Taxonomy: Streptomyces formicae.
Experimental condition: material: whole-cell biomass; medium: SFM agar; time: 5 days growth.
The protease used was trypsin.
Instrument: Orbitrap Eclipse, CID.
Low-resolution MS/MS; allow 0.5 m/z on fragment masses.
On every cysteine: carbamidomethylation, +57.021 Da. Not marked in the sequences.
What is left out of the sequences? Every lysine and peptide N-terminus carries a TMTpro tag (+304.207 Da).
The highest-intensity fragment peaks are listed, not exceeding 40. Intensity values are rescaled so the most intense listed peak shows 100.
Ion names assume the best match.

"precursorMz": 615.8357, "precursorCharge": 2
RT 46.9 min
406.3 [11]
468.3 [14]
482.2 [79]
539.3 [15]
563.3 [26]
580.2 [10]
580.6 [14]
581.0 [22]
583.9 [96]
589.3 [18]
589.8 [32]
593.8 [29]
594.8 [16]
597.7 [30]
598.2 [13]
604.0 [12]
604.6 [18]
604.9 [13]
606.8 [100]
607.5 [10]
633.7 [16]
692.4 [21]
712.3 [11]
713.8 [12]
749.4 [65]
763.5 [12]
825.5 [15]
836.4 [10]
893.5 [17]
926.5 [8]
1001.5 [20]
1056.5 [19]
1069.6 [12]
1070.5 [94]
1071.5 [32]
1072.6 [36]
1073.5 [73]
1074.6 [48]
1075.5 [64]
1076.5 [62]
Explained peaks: 482.2 = y4; 712.3 = y6 +TE; 825.5 = y7 +L; 406.3 = b1 +T; 749.4 = b4 +LTE; 836.4 = b5 +S; 893.5 = b6 +G; 1056.5 = b7 +Y; 606.8 = parent-H2O 2+
Peptide call: TLTESGYR
How sure: 0.99
Mods: only the fixed ones; Chemical formula: C47[13C]7H88N12[15N]2O18; Calculated mass: 1229.6577 Da; Precursor error: -0.7 ppm; Explained intensity: 27%; Protein: DUF3367 domain-containing protein (KY5_2492, A0A291Q6U7); Observed mass: 1229.657 Da